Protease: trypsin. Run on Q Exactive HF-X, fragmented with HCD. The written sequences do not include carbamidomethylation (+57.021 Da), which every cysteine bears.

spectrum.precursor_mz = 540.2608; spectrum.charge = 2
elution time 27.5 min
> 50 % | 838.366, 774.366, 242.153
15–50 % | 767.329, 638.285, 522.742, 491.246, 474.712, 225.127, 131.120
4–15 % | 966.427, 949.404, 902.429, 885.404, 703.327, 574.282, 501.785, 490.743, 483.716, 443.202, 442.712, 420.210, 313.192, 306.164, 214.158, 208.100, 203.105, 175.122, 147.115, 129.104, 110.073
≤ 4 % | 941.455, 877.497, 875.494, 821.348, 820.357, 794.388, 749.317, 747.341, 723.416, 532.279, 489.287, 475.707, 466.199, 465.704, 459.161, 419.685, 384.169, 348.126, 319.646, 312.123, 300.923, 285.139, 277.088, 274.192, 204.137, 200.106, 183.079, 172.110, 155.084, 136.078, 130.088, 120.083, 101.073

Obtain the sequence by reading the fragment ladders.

The precursor is at m/z 540.2608, its charge is 2+, and its neutral mass is 1078.507 Da.

y series | from C-terminus | start H2O + H+ (19.018):
y1 175.122: +156.104 = R
y2 306.164: +131.042 = M
y3 420.210: +114.046 = N
y4 491.246: +71.036 = A
y5 638.285: +147.039 = M(+15.99)
y6 767.329: +129.044 = E
y7 838.366: +71.037 = A
y8 966.427: +128.061 = Q
From the end of the y ladder to the whole peptide (MH+): 113.09 = L/I

b series | from N-terminus | start H+ (1.007):
b2 242.153: +241.146 = perhaps L/I + Q (order unknown)
b3 313.192: +71.039 = A

The peptide comes out as IQAEM(+15.99)ANMR, calculated mass 1078.490 Da. The masses do not tell L from I, so that choice is not read from the ladders.

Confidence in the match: 0.99
Fragment ions: imm Q = 101.073; internal-QA-CO = 172.110; y1 = 175.122; internal-QA = 200.106; a2 = 214.158; b2-NH3 = 225.127; b2 = 242.153; internal-EM(+15.99) = 277.088; y2 = 306.164; b3 = 313.192; y5²⁺ = 319.646; internal-AEM(+15.99) = 348.126; y6²⁺ = 384.169; y7²⁺ = 419.685; y3 = 420.210; y8-H2O²⁺ = 474.712; y8²⁺ = 483.716; y4 = 491.246; y5-CH4SO = 574.282; y5 = 638.285; y6-CH4SO = 703.327; y6-H2O = 749.317; y6 = 767.329; y7-CH4SO = 774.366; y7-H2O = 820.357; y7-NH3 = 821.348; y7 = 838.366; y8-CH4SO = 902.429; y8-NH3 = 949.404; y8 = 966.427